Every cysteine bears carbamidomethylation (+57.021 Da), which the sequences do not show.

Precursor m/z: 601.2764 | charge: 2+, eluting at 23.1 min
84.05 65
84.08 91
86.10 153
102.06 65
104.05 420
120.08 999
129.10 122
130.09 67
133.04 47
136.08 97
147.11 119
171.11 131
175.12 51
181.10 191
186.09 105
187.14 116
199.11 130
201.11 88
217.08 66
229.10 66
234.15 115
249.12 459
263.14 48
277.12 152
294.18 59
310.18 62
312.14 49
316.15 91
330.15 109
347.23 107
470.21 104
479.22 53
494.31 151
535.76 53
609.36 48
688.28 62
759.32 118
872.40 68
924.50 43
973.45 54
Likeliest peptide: MPTLAAM[Oxidation]CYK
Estimated confidence: likely
Other possibilities: MPTLASMCYK (unlikely)
Fragment annotation (best match):
104.05  Imm-M
86.10  Imm-L/I
129.10  y1-H2O
147.11  y1
759.32  y6
330.15  b3
470.21  y3
136.08  Imm-Y
84.08  Imm-K-NH3
201.11  a2
872.40  y7
130.09  y1-NH3
229.10  b2
688.28  y5
310.18  y2
973.45  y8
535.76  y9++
312.14  b3-H2O
133.04  Imm-C(cam)

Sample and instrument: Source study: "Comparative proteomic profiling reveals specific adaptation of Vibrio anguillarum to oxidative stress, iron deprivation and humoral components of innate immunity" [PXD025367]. The sample was obtained from Vibrio anguillarum. Proteins were proteolysed with trypsin. Fragment spectra were generated by HCD and measured on Q Exactive.